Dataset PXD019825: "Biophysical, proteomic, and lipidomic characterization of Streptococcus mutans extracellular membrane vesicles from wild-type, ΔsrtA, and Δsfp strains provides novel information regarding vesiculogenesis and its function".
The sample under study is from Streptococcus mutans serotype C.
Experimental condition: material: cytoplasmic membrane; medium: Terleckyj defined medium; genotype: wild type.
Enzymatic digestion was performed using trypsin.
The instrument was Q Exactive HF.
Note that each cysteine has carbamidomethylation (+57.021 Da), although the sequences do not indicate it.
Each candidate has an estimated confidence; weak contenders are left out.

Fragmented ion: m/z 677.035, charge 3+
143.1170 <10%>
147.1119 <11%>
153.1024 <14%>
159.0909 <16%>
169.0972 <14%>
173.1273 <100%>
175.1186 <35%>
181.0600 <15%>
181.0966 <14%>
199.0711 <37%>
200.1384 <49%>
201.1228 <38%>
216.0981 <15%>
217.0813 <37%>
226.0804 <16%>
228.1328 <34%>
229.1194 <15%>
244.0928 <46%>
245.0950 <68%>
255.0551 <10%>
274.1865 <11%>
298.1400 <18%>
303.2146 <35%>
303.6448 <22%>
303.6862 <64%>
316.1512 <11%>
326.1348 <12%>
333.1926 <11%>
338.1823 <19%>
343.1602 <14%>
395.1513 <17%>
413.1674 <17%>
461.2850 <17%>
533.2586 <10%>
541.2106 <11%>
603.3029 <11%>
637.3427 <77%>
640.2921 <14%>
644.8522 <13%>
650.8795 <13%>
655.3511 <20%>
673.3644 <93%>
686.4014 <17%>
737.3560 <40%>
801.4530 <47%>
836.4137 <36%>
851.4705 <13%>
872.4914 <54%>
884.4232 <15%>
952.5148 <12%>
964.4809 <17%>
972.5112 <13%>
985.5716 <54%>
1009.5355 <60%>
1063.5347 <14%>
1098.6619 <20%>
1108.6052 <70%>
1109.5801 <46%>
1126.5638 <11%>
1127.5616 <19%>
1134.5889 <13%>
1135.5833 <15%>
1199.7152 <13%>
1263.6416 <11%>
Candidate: QDVSEVATTILAKPDKWK - 0.99
Modified residues: none; Formula: C91H149N23O29; Monoisotopic mass: 2028.0892 Da; Cleavages seen: 13 of 17; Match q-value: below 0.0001; Source protein: NAD(P)-binding domain-containing protein (SMU_796, Q8DUU7); Observed mass: 2028.083 Da
Fragment ions: 147.1119 [y1 +K], 333.1926 [y2 +W], 461.2850 [y3 +K], 673.3644 [y5 +PD], 801.4530 [y6 +K], 872.4914 [y7 +A], 985.5716 [y8 +L], 1098.6619 [y9 +I], 1199.7152 [y10 +T], 650.8795 [y11²⁺ +T], 686.4014 [y12²⁺ +A], 244.0928 [b2 +QD], 343.1602 [b3 +V], 655.3511 [y5-H2O], 226.0804 [b2-H2O], 326.1348 [b3-NH3], 413.1674 [b4-NH3], 640.2921 [b6-H2O], 216.0981 [a2], 298.1400 [int. VSE-H2O], 316.1512 [int. VSE], 159.0909 [imm. W]